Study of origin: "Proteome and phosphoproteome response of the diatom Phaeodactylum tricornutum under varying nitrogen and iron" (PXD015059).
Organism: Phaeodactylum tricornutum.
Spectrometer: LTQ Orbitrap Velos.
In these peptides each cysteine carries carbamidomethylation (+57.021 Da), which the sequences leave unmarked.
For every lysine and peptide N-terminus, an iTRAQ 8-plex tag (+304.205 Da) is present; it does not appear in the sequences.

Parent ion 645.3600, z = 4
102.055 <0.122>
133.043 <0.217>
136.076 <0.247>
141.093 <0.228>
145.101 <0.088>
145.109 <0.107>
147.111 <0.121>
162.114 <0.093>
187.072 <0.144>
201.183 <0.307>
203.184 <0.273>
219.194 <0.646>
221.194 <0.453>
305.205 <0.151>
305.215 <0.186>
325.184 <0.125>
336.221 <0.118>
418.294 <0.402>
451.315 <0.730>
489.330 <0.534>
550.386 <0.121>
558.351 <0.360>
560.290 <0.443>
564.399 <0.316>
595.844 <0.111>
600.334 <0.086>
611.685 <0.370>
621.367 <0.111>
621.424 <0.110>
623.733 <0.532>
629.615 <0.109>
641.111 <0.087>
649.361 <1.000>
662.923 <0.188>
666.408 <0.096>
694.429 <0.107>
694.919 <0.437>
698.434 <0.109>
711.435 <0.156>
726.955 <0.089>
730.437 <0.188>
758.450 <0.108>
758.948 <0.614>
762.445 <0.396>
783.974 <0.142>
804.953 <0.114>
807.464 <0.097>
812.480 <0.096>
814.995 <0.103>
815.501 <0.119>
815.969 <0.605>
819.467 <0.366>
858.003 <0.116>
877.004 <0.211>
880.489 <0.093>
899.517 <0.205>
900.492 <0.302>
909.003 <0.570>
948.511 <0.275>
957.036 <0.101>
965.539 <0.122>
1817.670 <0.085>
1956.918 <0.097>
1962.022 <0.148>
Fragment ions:
m/z 451.315: y1 +K
m/z 564.399: y2 +I
m/z 711.435: y3 +M[Oxidation]
m/z 812.480: y4 +T
m/z 899.517: y5 +S
m/z 666.408: y6++ +K
m/z 694.919: y7++ +G
m/z 730.437: y8++ +A
m/z 758.948: y9++ +G
m/z 815.969: y10++ +N
m/z 880.489: y11++ +E
m/z 909.003: y12++ +G
m/z 965.539: y13++ +I
m/z 418.294: b1 +I
m/z 489.330: b2 +A
m/z 649.361: b3 +C
m/z 762.445: b4 +I
m/z 819.467: b5 +G
m/z 948.511: b6 +E
m/z 662.923: y7-CH4SO++
m/z 698.434: y8-CH4SO++
m/z 726.955: y9-CH4SO++
m/z 783.974: y10-CH4SO++
m/z 807.464: y10-NH3++
m/z 877.004: y12-CH4SO++
m/z 900.492: y12-NH3++
m/z 957.036: y13-NH3++
m/z 621.367: a3
m/z 641.111: prec-NH3++++
m/z 187.072: GE internal
m/z 102.055: imm. E
m/z 133.043: imm. C(cam)
m/z 305.215: intact tag
Ranked matches:
1) IACIGENGAGKSTM[Oxidation]IK (firm, 99%)
Elemental formula: C89[13C]21H192N29[15N]3O33S2 | Calculated mass: 2577.4387 Da | Precursor error: -10.8 ppm | Explained intensity: 60% | Backbone bonds with an ion: 15 of 15 | Residues the ladder does not order: none